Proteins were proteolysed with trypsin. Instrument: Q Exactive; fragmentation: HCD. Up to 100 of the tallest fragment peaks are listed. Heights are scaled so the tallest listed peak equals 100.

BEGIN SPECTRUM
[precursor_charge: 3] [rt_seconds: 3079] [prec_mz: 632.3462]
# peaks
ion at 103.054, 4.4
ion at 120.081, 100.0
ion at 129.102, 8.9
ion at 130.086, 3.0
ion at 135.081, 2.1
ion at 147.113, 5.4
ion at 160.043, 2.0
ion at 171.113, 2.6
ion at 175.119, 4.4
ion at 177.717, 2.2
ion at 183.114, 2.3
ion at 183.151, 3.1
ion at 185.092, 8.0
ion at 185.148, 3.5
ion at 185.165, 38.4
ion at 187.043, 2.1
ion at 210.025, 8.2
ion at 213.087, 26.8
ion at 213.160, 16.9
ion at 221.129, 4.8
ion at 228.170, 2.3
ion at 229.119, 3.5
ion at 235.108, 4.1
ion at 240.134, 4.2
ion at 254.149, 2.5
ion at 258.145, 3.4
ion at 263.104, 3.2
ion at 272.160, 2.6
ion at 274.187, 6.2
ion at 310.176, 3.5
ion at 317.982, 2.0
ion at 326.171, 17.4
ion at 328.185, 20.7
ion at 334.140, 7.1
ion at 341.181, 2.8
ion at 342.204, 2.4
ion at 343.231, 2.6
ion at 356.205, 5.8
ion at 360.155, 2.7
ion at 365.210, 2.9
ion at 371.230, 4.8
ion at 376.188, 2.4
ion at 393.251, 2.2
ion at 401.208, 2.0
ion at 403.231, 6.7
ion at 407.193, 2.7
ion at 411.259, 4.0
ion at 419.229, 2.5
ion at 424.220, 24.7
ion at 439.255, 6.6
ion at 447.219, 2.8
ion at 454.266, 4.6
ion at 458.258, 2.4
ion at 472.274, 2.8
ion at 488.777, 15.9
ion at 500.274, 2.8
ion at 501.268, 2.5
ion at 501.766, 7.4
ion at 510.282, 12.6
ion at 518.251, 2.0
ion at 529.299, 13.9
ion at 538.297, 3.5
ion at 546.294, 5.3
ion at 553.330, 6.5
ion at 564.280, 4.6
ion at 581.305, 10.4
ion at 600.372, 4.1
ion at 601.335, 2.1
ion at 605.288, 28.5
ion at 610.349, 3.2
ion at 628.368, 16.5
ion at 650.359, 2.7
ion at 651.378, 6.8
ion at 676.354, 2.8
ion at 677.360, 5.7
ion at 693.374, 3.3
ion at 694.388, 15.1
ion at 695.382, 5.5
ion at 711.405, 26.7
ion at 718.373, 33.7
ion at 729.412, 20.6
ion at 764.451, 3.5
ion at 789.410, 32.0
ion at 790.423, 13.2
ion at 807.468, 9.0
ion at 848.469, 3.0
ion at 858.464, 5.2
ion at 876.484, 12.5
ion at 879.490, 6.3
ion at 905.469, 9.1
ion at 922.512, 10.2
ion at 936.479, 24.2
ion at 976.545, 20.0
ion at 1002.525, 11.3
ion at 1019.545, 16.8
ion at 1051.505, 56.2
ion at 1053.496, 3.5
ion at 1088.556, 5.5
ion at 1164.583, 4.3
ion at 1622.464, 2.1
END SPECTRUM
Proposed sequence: KELSAVTFPDIIR(+0.98)NYK (confidence 0.90)
PTMs: citrullination on R13
Molecular formula: C87H139N21O26
Matched intensity: 51%
Backbone bonds with an ion: 14 of 15
Protein's organism: Homo sapiens
Measured neutral mass: 1894.017 Da
Assignments: 147.113 -> y1 | 310.176 -> y2 | 424.220 -> y3 | 581.305 -> y4 | 694.388 -> y5 | 807.468 -> y6 | 922.512 -> y7 | 1019.545 -> y8 | 510.282 -> y8++ | 258.145 -> b2 | 371.230 -> b3 | 458.258 -> b4 | 529.299 -> b5 | 628.368 -> b6 | 729.412 -> b7 | 365.210 -> b7++ | 876.484 -> b8 | 1088.556 -> b10 | 601.335 -> b11++ | 129.102 -> y1-H2O | 130.086 -> y1-NH3 | 407.193 -> y3-NH3 | 564.280 -> y4-NH3 | 677.360 -> y5-NH3 | 905.469 -> y7-NH3 | 1002.525 -> y8-NH3 | 501.268 -> y8-H2O++ | 501.766 -> y8-NH3++ | 240.134 -> b2-H2O | 610.349 -> b6-H2O | 711.405 -> b7-H2O | 356.205 -> b7-H2O++ | 858.464 -> b8-H2O | 343.231 -> a3 | 600.372 -> a6 | 171.113 -> internal-AV | 185.092 -> internal-PD-CO | 213.087 -> internal-PD | 229.119 -> internal-DI | 254.149 -> internal-LSA-H2O | 272.160 -> internal-LSA | 326.171 -> internal-PDI | 342.204 -> internal-DII | 360.155 -> internal-FPD | 419.229 -> internal-AVTF | 439.255 -> internal-PDII | 120.081 -> Imm-F